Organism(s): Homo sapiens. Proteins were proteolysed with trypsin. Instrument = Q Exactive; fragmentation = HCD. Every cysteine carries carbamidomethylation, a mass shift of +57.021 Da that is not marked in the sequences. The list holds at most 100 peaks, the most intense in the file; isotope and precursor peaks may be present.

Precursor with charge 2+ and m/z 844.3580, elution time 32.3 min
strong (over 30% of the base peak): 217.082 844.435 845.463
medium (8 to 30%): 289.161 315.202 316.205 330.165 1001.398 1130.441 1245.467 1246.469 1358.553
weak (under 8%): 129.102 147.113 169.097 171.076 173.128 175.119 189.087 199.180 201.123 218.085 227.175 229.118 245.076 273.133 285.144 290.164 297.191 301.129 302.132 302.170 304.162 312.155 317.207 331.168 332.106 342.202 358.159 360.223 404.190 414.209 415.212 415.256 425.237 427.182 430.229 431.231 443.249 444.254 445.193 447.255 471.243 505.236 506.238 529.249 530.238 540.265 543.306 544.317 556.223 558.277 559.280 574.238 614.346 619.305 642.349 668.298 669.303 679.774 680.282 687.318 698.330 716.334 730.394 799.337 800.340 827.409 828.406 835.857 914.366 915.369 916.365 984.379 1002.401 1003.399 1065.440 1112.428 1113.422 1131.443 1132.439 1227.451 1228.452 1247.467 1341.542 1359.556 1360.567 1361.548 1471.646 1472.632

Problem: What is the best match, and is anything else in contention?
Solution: {"SEILDESDMYTDNR": 0.99}

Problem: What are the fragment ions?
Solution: 175.119 y1 +R, 289.161 y2 +N, 404.190 y3 +D, 505.236 y4 +T, 668.298 y5 +Y, 799.337 y6 +M, 914.366 y7 +D, 1001.398 y8 +S, 1130.441 y9 +E, 1245.467 y10 +D, 1358.553 y11 +L, 679.774 y11++, 1471.646 y12 +I, 217.082 b2 +SE, 330.165 b3 +I, 443.249 b4 +L, 558.277 b5 +D, 687.318 b6 +E, 984.379 y8-NH3, 1112.428 y9-H2O, 1227.451 y10-H2O, 312.155 b3-H2O, 425.237 b4-H2O, 540.265 b5-H2O, 189.087 a2, 302.170 a3, 415.256 a4, 199.180 internal IL-CO, 201.123 internal LD-CO, 227.175 internal IL, 229.118 internal LD, 245.076 internal DE, 332.106 internal DES, 342.202 internal ILD, 358.159 internal LDE, 445.193 internal LDES, 471.243 internal EILD, 218.085 b2 M+1, 290.164 y2 M+1, 331.168 b3 M+1, 444.254 b4 M+1, 506.238 y4 M+1, 559.280 b5 M+1, 669.303 y5 M+1, 680.282 y11++ M+1, 800.340 y6 M+1, 915.369 y7 M+1, 916.365 y7 M+2, 1002.401 y8 M+1, 1003.399 y8 M+2, 1113.422 y9-H2O M+1, 1131.443 y9 M+1, 1132.439 y9 M+2, 1228.452 y10-H2O M+1, 1246.469 y10 M+1, 1247.467 y10 M+2, 1359.556 y11 M+1, 1360.567 y11 M+2

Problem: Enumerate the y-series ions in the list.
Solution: y1, y2, y3, y4, y5, y6, y7, y8, y9, y10, y11 and y12.

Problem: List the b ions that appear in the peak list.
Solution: b2, b3, b4, b5 and b6.